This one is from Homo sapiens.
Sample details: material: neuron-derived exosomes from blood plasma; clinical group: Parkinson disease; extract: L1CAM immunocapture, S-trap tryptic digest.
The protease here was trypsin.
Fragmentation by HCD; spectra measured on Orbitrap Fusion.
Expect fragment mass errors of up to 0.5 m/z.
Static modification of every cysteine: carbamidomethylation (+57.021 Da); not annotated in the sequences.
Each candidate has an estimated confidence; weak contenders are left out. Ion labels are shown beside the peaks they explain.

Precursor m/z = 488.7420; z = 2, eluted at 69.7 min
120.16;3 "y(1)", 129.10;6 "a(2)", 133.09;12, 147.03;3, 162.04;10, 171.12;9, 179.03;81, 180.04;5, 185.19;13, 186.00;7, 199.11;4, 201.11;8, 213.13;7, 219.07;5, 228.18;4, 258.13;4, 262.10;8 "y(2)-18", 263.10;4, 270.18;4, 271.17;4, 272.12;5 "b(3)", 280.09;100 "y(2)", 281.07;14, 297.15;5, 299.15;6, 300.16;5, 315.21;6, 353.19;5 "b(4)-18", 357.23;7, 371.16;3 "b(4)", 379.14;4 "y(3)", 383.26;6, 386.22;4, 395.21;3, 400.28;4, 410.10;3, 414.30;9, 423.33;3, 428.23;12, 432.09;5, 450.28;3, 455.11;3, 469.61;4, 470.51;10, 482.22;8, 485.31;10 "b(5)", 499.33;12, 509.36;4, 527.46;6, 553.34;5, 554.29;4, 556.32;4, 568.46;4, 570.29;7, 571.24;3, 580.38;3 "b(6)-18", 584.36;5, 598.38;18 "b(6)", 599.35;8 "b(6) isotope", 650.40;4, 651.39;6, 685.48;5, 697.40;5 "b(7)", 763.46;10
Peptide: VGDVNIVCT, probability 99%
Modifications: only the fixed ones
Formula: C40H69N11O15S
Calculated mass: 975.4695 Da
Mass error: -0.1 ppm
Matched intensity: 32%
Cleavages seen: 6 of 8
Organism: Homo sapiens
Neutral mass: 975.469 Da